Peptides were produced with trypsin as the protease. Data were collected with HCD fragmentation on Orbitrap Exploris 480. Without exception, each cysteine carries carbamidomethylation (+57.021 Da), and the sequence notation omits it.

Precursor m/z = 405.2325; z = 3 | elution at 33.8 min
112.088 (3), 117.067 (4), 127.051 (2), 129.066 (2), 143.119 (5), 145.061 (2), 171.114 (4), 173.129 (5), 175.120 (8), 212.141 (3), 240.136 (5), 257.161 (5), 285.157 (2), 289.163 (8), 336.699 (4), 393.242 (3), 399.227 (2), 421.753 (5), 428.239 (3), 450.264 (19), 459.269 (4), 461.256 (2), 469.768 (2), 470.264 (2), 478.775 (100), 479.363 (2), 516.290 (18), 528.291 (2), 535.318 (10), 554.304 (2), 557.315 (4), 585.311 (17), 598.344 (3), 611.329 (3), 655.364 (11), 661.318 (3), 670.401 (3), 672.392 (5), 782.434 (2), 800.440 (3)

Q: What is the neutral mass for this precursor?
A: First m/z − 1.00728, then × 3: 1212.676 Da.

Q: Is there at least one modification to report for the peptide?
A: No, nothing to report.

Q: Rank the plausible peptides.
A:
  GSIGGGIGGIGGRR, secure

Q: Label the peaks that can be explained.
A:
- 112.088: imm R-NH3
- 117.067: a2
- 127.051: b2-H2O
- 143.119: int IG-CO
- 145.061: b2
- 171.114: int IG
- 175.120: y1
- 240.136: b3-H2O
- 285.157: int IGGG
- 336.699: y7²⁺
- 393.242: y8²⁺
- 399.227: precursor-H2O³⁺
- 421.753: y9²⁺
- 428.239: y4-NH3
- 450.264: y10²⁺
- 470.264: y11-NH3²⁺
- 478.775: y11²⁺
- 535.318: y12²⁺
- 598.344: y6-NH3
- 655.364: y7-NH3
- 672.392: y7

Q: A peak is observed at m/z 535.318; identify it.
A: At m/z 535.318: y12²⁺, corresponding to the last 12 residues (IGGGIGGIGGRR), charge 2+.

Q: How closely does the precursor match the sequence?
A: The m/z should be 405.2302 in theory, so the error is +5.7 ppm.